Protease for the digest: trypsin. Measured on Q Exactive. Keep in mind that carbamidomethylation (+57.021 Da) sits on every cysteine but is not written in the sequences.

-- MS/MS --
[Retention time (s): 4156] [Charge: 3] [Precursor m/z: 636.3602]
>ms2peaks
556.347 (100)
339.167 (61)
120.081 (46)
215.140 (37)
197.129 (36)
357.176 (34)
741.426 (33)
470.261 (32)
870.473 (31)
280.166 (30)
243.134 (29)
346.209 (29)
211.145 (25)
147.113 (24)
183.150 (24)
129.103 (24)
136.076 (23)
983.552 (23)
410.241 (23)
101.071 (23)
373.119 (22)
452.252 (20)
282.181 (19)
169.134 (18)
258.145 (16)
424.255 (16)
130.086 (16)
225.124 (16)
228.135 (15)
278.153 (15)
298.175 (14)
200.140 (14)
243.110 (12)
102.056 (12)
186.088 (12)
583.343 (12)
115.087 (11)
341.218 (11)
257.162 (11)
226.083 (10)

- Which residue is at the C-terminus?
  Residue: lysine (K).

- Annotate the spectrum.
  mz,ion
147.113,y1 +K
346.209,y3 +AQ
556.347,y5 +PL
741.426,y7 +GQ
870.473,y8 +E
983.552,y9 +I
243.134,b2 +EL
357.176,b3 +N
470.261,b4 +L
583.343,b5 +I
129.103,y1-H2O
130.086,y1-NH3
257.162,y2-H2O
258.145,y2-NH3
225.124,b2-H2O
339.167,b3-H2O
452.252,b4-H2O
102.056,a1
215.140,a2
183.150,int PL-CO
186.088,int GQ
200.140,int LN-CO
211.145,int PL
228.135,int LN
243.110,int QN
282.181,int PLA
341.218,int LNL
410.241,int QPLA
101.071,imm Q

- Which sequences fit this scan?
  ELNLIQNVIEGQPLAQK
How sure: 99%

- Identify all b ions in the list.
  b2, b3, b4 and b5.

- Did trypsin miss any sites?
  Missed sites: 0.

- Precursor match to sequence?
  Theory gives m/z 636.3581; the error is then +3.3 ppm.

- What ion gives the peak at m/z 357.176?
  The ion at m/z 357.176 is b3, corresponding to the first 3 residues (ELN), charge 1+.